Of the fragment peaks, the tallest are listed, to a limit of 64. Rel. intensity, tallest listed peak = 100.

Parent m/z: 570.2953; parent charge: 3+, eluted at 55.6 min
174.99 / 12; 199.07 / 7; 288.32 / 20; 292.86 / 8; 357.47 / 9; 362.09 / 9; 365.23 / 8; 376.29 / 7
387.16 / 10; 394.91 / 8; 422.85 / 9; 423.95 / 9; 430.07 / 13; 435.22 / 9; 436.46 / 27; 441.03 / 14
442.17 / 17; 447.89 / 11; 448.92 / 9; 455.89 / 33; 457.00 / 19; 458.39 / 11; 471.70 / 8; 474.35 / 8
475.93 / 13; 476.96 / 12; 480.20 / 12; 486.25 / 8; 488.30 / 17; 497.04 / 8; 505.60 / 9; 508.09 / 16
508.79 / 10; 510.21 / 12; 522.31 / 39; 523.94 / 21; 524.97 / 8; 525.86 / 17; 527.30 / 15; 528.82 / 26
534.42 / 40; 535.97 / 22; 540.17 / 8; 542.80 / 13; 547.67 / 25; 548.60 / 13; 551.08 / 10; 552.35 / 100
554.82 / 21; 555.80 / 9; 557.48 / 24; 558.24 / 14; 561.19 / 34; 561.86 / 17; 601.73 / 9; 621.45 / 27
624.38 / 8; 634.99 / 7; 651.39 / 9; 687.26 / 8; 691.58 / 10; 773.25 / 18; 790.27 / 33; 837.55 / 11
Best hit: RQM(ox)DIIVSEVSM(ox)IR
Probability correct: 0.99
Other candidates: none
Mass error: -0.4 ppm; Bonds covered: 5 of 13; Source protein: DNA-directed RNA polymerase II subunit RPB2 (POLR2B, P30876); Species: Homo sapiens; Measured neutral mass: 1707.864 Da
Fragment annotation: 288.32 -> y2, 435.22 -> y3, 522.31 -> y4, 621.45 -> y5, 837.55 -> y7

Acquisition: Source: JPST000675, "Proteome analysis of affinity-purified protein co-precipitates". Sample species: Homo sapiens. Experimental condition: strain: HEK293T; material: nucleosome/chromatin fraction; extract: affinity purification. The protease used was trypsin. Low-resolution MS/MS; allow 0.5 m/z on fragment masses.